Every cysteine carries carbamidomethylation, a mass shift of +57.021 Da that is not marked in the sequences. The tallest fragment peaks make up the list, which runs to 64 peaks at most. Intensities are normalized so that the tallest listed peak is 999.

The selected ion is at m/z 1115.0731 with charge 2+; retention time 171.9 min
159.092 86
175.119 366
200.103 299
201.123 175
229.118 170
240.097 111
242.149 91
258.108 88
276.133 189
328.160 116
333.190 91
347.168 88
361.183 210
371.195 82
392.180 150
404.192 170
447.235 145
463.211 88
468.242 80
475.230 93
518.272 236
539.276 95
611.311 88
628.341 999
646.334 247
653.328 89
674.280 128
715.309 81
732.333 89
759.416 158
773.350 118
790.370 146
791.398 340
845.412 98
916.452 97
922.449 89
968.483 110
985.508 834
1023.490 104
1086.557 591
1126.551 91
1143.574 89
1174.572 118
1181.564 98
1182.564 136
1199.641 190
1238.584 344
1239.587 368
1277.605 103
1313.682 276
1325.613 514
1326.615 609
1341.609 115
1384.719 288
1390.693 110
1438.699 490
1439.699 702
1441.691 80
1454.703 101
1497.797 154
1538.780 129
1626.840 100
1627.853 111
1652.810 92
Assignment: AQFQQELANITPEIQANWK
Assignment confidence: 0.99
Mods: none; Formula: C100H153N27O31; Matched intensity: 39%; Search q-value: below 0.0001; Observed mass: 2228.132 Da; Residues the ladder does not order: A1-Q2, P12-E13, W18-K19
Labelled peaks:
159.092 86 W immonium
175.119 366 unassigned
200.103 299 b2
201.123 175 unassigned
229.118 170 unassigned
240.097 111 unassigned
242.149 91 unassigned
258.108 88 unassigned
276.133 189 unassigned
328.160 116 unassigned
333.190 91 y2
347.168 88 b3
361.183 210 unassigned
371.195 82 int(QEL)
392.180 150 unassigned
404.192 170 int(QFQ)
447.235 145 y3
463.211 88 unassigned
468.242 80 int(PEIQ)
475.230 93 b4
518.272 236 y4
539.276 95 unassigned
611.311 88 unassigned
628.341 999 unassigned
646.334 247 y5
653.328 89 int(PEIQAN)
674.280 128 unassigned
715.309 81 b6-NH3
732.333 89 b6
759.416 158 y6
773.350 118 unassigned
790.370 146 unassigned
791.398 340 unassigned
845.412 98 b7
916.452 97 b8
922.449 89 unassigned
968.483 110 y8-NH3
985.508 834 y8
1023.490 104 unassigned
1086.557 591 y9
1126.551 91 b10-NH3
1143.574 89 b10
1174.572 118 unassigned
1181.564 98 unassigned
1182.564 136 unassigned
1199.641 190 y10
1238.584 344 unassigned
1239.587 368 unassigned
1277.605 103 unassigned
1313.682 276 y11
1325.613 514 unassigned
1326.615 609 unassigned
1341.609 115 unassigned
1384.719 288 y12
1390.693 110 unassigned
1438.699 490 unassigned
1439.699 702 unassigned
1441.691 80 unassigned
1454.703 101 unassigned
1497.797 154 y13
1538.780 129 unassigned
1626.840 100 y14
1627.853 111 y14 iso1
1652.810 92 unassigned
Probable second peptide in the scan: DLYANNVLSGGTTMYPGIADR, 2+, precursor 1114.53. Ions: y1 175.119, b2 229.118, y3 361.183, b3 392.180, y6 628.341, b7 790.370, y8 922.449, y9 1023.490, y11 1181.564, y12 1238.584, y13 1325.613, y14 1438.699

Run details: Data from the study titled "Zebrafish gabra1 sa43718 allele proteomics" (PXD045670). Sample: Danio rerio. Conditions of this sample: material: whole brain homogenate. The proteins underwent trypsin digestion. Measurements were performed with Q Exactive as the instrument.